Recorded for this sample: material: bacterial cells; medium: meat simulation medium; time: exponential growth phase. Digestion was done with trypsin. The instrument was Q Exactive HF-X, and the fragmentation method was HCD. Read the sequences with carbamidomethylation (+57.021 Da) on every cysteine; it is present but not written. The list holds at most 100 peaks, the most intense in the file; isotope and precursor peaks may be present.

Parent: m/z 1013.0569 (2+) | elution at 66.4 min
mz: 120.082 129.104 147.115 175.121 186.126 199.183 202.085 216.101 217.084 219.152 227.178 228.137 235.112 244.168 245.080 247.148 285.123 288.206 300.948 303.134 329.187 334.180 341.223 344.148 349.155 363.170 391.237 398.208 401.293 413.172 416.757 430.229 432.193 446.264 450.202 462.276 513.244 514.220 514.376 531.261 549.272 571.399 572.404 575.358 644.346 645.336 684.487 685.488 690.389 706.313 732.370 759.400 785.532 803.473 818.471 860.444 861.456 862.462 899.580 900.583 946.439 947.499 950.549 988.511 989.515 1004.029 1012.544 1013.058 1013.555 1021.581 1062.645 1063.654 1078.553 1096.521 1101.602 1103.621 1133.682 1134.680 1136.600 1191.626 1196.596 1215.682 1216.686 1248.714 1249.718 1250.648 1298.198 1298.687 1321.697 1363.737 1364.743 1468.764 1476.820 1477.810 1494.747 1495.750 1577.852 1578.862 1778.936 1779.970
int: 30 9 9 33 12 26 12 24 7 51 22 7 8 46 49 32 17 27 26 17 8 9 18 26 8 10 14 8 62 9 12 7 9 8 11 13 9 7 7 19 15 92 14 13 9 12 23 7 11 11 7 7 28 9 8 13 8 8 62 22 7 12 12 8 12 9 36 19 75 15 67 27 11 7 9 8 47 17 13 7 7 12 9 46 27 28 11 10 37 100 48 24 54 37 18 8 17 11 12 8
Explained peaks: 1363.74 is y12 | 571.40 is y5 | 1062.65 is y9 | 401.29 is y3 | 899.58 is y8 | 1476.82 is y13 | 219.15 is a2 | 1364.74 is y12 isotope | 1133.68 is y10 | 1248.71 is y11 | 175.12 is y1 | 247.15 is b2 | 120.08 is imm F | 785.53 is y7 | 288.21 is y2 | 1063.65 is y9 isotope | 1249.72 is y11 isotope | 199.18 is II-CO internal | 216.10 is NT internal | 684.49 is y6 | 227.18 is II internal | 900.58 is y8 isotope | 531.26 is b5-H2O | 303.13 is SNT internal | 1134.68 is y10 isotope | 1577.85 is y14 | 285.12 is SNT-H2O internal | 549.27 is b5 | 572.40 is y5 isotope | 202.09 is SN internal | 645.34 is b6-NH3 | 1778.94 is y16 | 1578.86 is y14 isotope | 450.20 is FSNT internal | 334.18 is b3 | 644.35 is b6-H2O | 235.11 is FS internal | 329.19 is NTL internal | 349.16 is FSN internal | 514.38 is y4 | 685.49 is y6 isotope | 946.44 is b9-NH3
Peptide call: VFSNTLDDAYNTIGIILR (good)
Modified residues: none
Elemental formula: C91H145N23O29
Monoisotopic mass: 2024.0579 Da
Matched intensity: 58%
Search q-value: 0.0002
From protein: Replication initiator protein A (RAK27_18580, A0AAW9K7L9)
Protein positions: 233-250
Order taken from the database: V1-F2
Probable co-eluting peptide: DEVSQFANDAFLDIAFPK, 2+, precursor 1014.00. Ions: 147.12 is y1 | 244.17 is y2 | 245.08 is b2 | 344.15 is b3 | 391.24 is y3 | 462.28 is y4 | 575.36 is y5 | 690.39 is y6 | 706.31 is b6 | 803.47 is y7 | 950.55 is y8 | 1021.58 is y9 | 1321.70 is y12 | 1468.76 is y13